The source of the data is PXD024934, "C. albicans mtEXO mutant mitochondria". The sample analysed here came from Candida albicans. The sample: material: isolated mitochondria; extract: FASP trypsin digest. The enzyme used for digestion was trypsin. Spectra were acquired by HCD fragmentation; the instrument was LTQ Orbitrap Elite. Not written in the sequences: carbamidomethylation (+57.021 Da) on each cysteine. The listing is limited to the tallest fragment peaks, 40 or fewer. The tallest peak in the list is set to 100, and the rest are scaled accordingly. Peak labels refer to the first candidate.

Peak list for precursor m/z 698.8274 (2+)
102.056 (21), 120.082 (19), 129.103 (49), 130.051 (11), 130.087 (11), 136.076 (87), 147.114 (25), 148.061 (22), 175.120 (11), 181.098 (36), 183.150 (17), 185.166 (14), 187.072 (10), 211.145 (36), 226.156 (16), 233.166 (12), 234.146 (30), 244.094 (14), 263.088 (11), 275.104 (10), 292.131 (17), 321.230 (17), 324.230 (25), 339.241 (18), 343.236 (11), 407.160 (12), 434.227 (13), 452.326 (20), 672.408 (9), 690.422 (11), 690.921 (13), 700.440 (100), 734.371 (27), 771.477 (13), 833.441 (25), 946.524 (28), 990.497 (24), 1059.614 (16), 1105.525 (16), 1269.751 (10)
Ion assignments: {"y_1 +K": 147.114, "y_9": 990.497, "y_10 +D": 1105.525, "b_2 +YQ": 292.131, "b_3 +D": 407.160, "y_1-H2O": 129.103, "y_1-NH3": 130.087, "b_2-NH3": 275.104, "imm. Y": 136.076}
Interpretation: YQDPTQADSIMK (probable, 90%)
Mass error: +4.4 ppm
Cleavages seen: 3 of 11
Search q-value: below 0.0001
Organism: Candida albicans
Observed mass: 1395.640 Da
Order not fixed by the main ion series: Y1-Q2, P4-M11
Likely co-fragmented peptide: KPLIIVGSGVAESK, 2+, precursor 699.43. Ions: b_2 226.156, y_2 234.146, b_3 339.241, y_4 434.227, b_4 452.326, y_8 734.371, y_9 833.441, y_10 946.524, y_11 1059.614, y_13 1269.751